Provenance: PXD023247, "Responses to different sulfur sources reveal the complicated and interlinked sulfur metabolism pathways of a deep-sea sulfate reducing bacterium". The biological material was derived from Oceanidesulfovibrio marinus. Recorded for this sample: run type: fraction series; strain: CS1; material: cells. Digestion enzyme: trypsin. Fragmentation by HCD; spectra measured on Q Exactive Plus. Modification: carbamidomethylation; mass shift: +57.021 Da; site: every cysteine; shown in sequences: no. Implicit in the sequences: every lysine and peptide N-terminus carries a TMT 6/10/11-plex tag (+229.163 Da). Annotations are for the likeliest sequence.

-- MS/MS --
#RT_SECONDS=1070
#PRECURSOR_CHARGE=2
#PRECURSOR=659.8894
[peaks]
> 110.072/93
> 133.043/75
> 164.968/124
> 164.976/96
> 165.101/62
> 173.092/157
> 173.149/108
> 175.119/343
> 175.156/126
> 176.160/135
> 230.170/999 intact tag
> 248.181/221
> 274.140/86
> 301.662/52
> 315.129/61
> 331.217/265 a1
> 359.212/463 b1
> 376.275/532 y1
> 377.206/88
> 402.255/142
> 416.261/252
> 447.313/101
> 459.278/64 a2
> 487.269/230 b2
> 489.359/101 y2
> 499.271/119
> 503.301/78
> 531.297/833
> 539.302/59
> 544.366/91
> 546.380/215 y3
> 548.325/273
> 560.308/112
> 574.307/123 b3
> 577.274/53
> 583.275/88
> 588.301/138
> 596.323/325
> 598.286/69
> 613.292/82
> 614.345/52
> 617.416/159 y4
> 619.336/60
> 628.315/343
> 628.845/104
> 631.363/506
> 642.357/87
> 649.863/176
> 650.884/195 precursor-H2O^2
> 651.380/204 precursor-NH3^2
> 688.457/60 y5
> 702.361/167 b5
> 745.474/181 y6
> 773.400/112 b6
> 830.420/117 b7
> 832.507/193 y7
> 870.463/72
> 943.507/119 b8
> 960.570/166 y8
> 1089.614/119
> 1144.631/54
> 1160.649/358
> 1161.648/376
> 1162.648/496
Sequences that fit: {"EQSGAAGLK": "secure"}
PTMs: only the fixed ones; Precursor error: -1.2 ppm; Share of listed intensity explained: 39%; Bonds covered: 8 of 8; Observed mass: 1317.764 Da